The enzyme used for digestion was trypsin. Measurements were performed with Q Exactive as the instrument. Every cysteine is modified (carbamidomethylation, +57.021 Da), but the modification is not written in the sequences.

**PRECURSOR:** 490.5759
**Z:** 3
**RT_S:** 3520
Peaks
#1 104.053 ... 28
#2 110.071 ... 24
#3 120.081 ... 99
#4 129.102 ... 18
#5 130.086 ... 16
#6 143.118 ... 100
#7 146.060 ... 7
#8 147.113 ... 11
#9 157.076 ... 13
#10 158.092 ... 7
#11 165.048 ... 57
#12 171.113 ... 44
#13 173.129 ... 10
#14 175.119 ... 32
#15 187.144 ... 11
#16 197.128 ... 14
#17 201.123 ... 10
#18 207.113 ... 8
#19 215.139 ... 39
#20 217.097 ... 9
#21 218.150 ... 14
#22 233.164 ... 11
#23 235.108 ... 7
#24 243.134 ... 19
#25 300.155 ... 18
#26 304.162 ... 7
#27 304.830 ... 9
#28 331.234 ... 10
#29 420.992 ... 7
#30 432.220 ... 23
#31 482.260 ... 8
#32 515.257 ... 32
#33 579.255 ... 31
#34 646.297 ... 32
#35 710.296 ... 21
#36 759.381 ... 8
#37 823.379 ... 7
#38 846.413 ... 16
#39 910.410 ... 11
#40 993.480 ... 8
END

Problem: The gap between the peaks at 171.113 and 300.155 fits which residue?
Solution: Between the peaks lies a gap of 129.042, matching glutamate (E), for which the residue mass is 129.043.

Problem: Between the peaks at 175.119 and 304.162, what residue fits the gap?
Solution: The peaks are 129.043 apart, matching glutamate (E) with residue mass 129.043.

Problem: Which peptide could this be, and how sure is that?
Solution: AVELFSLMM[Oxidation]QER
Estimated confidence: confident
Runners-up: -

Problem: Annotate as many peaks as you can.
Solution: 104.053 = immonium M | 120.081 = immonium F | 143.118 = a2 | 158.092 = y1-NH3 | 171.113 = b2 | 173.129 = int(SL-CO) | 175.119 = y1 | 201.123 = int(SL) | 207.113 = int(FS-CO) | 215.139 = int(EL-CO) | 217.097 = int(FS-H2O) | 235.108 = int(FS) | 243.134 = int(EL) | 300.155 = b3 | 304.162 = y2 | 432.220 = y3 | 515.257 = y4-CH4SO | 579.255 = y4 | 646.297 = y5-CH4SO | 710.296 = y5 | 759.381 = y6-CH4SO | 823.379 = y6 | 846.413 = y7-CH4SO | 910.410 = y7 | 993.480 = y8-CH4SO

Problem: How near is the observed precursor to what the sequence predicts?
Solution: From the calculated m/z, 490.5758, an error of +0.3 ppm follows.